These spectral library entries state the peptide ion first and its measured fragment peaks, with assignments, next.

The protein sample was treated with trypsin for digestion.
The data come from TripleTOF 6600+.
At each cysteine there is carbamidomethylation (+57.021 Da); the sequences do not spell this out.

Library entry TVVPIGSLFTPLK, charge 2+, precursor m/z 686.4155
* 120.079:2 "Imm-F"
* 129.102:2 "y1-H2O"
* 145.099:4
* 173.092:2
* 173.130:15 "a2"
* 174.128:2
* 197.122:2
* 198.134:2
* 201.124:38 "b2"
* 211.146:4
* 221.081:2
* 222.082:2
* 242.152:7
* 300.193:11 "b3"
* 310.214:4 "int. VPI"
* 341.012:2
* 355.070:5
* 357.245:3 "y3"
* 429.087:4
* 430.086:5
* 431.084:12
* 458.296:5 "y4"
* 468.766:2
* 510.295:2
* 586.366:9 "y11++"
* 586.857:5
* 601.324:2
* 607.360:2
* 618.372:2
* 630.351:2
* 660.375:2
* 698.377:2
* 699.393:3
* 716.424:5
* 718.452:4 "y6"
* 797.441:2
* 799.437:3
* 801.426:2
* 813.312:2
* 813.416:4
* 815.456:2
* 862.505:13 "y8"
* 925.433:2
* 926.529:5
* 927.421:4
* 927.515:2
* 944.605:2
* 975.579:5 "y9"
* 976.597:4
* 985.573:4
* 1010.978:2
* 1013.508:1
* 1013.579:1
* 1013.633:1
* 1072.491:1
* 1072.634:100 "y10"
* 1171.701:5 "y11"
* 1171.831:1
* 1172.595:1
* 1394.697:1
* 1437.670:1
* 1466.769:1
Estimated confidence: 0.99

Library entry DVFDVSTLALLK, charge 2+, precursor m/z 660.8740
* 120.079:17 "Imm-F"
* 147.125:7
* 157.058:7
* 169.103:7
* 177.100:7
* 185.162:7
* 187.104:33 "a2"
* 215.105:33 "b2"
* 215.137:8 "int. TL"
* 229.169:7
* 260.193:17 "y2"
* 263.112:17
* 362.172:17 "b3"
* 400.115:17
* 435.736:8
* 435.777:8
* 444.322:25 "y4"
* 477.197:25 "b4"
* 505.801:25
* 613.303:8
* 613.369:8
* 701.448:17
* 745.477:100 "y7"
* 844.549:50 "y8"
* 869.381:17
* 869.514:25
* 870.474:8
* 870.534:25
* 959.578:100 "y9"
* 1020.488:17
* 1106.645:58 "y10"
* 1107.746:8
* 1196.750:7
* 1280.597:8
Estimated confidence: 0.99

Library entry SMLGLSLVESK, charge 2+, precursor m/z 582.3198
* 120.082:13
* 129.103:13 "y1-H2O"
* 130.077:9
* 143.082:58
* 143.116:13
* 144.079:9
* 147.109:9
* 191.088:36 "a2"
* 219.082:31 "b2"
* 232.092:9
* 261.154:9
* 286.142:9
* 326.171:9
* 328.121:9
* 330.154:9
* 332.167:9 "b3"
* 343.159:9
* 356.197:9
* 374.220:13
* 441.200:13
* 442.173:9
* 469.284:9
* 520.188:9
* 555.240:9
* 575.334:14 "y5"
* 608.809:9
* 609.363:9
* 610.272:9
* 633.330:9
* 638.866:9
* 649.370:22
* 662.375:71 "y6"
* 721.385:9
* 725.330:18
* 736.384:9
* 765.384:9
* 775.456:36 "y7"
* 793.417:36
* 814.445:9
* 817.430:9
* 832.478:100 "y8"
* 879.350:4
* 879.417:4
* 908.446:18
* 945.568:84 "y9"
* 946.556:54
* 1021.535:13
* 1079.509:4
* 1087.401:4
* 1093.639:4
* 1136.469:4
* 1136.554:4
* 1163.667:9
* 1215.607:4
* 1216.572:4
* 1218.528:4
* 1233.577:4
* 1253.543:4
* 1319.480:4
* 1384.738:4
* 1402.653:4
Estimated confidence: 0.99